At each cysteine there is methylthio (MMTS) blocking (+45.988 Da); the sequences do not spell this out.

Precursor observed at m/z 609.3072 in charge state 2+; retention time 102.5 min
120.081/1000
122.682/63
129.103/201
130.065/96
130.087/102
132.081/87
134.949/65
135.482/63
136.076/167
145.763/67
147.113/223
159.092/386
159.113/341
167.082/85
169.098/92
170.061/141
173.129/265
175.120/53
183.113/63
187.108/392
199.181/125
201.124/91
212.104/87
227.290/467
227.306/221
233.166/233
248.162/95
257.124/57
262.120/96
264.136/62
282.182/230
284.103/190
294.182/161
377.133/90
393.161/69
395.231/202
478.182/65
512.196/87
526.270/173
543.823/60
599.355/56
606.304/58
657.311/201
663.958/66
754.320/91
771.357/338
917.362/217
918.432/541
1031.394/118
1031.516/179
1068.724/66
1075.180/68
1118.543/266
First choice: VSLFNMMTFK [confident]
Elemental formula: C56H88N12O14S2; Calculated monoisotopic mass: 1216.5984 Da; Precursor error: +1.2 ppm; Backbone bonds with an ion: 9 of 9; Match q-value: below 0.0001; Precursor neutral mass: 1216.600 Da; Stretches of unproven order: none
Fragment matches: 120.08 (imm F) | 918.43 (y7) | 187.11 (b2) | 159.11 (a2) | 771.36 (y6) | 1118.54 (y9) | 173.13 (internal SL-CO) | 282.18 (b3-H2O) | 147.11 (y1) | 395.23 (y3) | 129.10 (y1-H2O) | 657.31 (y5) | 1031.52 (y8) | 526.27 (y4) | 294.18 (y2) | 130.09 (y1-NH3) | 262.12 (internal FN) | 169.10 (b2-H2O) | 201.12 (internal SL) | 377.13 (internal NMM) | 393.16 (internal FNM) | 478.18 (internal NMMT) | 183.11 (internal SL-H2O)

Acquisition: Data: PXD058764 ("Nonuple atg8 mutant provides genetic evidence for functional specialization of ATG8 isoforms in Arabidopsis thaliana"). Organism(s): Arabidopsis thaliana. Recorded for this sample: strain: Col-0; material: seedlings, 7-day-old; extract: streptavidin pull-down of biotinylated proteins, on-bead trypsin digest. Proteolysis: trypsin. Instrument: Orbitrap Exploris 480; fragmentation: HCD.